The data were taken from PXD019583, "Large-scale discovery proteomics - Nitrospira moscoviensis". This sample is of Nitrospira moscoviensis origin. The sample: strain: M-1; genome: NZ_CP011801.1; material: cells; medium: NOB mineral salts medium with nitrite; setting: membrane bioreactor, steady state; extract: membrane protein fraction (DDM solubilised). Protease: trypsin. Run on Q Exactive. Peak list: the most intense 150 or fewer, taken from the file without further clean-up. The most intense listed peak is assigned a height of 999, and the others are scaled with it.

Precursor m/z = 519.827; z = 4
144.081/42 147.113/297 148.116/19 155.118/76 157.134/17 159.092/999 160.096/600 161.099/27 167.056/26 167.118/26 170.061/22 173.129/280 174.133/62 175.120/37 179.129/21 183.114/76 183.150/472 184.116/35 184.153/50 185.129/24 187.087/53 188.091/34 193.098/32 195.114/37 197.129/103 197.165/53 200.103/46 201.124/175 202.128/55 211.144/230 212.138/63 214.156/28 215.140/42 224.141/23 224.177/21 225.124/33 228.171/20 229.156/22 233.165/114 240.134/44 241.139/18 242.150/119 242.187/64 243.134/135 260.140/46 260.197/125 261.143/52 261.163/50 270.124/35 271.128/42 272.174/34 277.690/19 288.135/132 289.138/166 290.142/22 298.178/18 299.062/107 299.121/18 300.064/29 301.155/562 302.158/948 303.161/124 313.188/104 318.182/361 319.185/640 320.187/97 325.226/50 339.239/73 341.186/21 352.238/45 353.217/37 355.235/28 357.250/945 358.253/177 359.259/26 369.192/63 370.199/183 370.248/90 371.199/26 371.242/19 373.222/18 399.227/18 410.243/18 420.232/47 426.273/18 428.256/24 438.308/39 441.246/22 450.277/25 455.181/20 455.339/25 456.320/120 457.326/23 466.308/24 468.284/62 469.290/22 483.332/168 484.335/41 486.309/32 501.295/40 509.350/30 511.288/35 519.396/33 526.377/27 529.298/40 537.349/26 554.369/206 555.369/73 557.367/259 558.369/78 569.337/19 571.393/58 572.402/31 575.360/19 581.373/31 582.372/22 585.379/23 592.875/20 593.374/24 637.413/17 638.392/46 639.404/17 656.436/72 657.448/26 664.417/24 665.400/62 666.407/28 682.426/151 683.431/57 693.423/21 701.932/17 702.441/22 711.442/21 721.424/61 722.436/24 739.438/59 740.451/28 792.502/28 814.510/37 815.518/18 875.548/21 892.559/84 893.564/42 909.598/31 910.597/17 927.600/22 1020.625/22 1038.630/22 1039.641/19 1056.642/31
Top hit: KIQLAQPIKELGTVTVPIK (confidence 0.99)
Calculated monoisotopic mass: 2075.2718 Da
Backbone bonds with an ion: 15 of 18
Source protein: Large ribosomal subunit protein bL9 (rplI, A0A0K2G6G8)
Measured neutral mass: 2075.279 Da
Residues whose order the peaks leave open: K1-I2, P7-I8, G12-T13
Peak assignments:
mz,ion
147.113,y1
148.116,y1 13C
179.129,y3++
224.177,b2-H2O
233.165,b4-H2O++
242.187,b2
260.197,y2
277.690,b5++
298.178,int TVP
313.188,int QLA
339.239,y3-H2O
352.238,b3-H2O
353.217,b3-NH3
355.235,int IQL
357.250,y3
358.253,y3 13C
359.259,y3 13C2
370.248,b3
410.243,int LAQP
426.273,int IQLA
438.308,y4-H2O
441.246,int QLAQ
455.339,a4
456.320,y4
457.326,y4 13C
466.308,b4-NH3
468.284,int PIKE
469.290,int PIKE 13C
483.332,b4
484.335,b4 13C
537.349,b5-NH3
554.369,b5
555.369,b5 13C
557.367,y5
558.369,y5 13C
575.360,b10++
592.875,y11++
593.374,y11++ 13C
638.392,int PIKELG
639.404,y6-NH3
656.436,y6
664.417,b6-H2O
665.400,b6-NH3
666.407,b6-NH3 13C
682.426,b6
683.431,b6 13C
701.932,b13-H2O++
740.451,y7-NH3
814.510,y8
815.518,y8 13C
875.548,b8-NH3
892.559,b8
893.564,b8 13C
927.600,y9
1038.630,y10-H2O
1039.641,y10-H2O 13C
1056.642,y10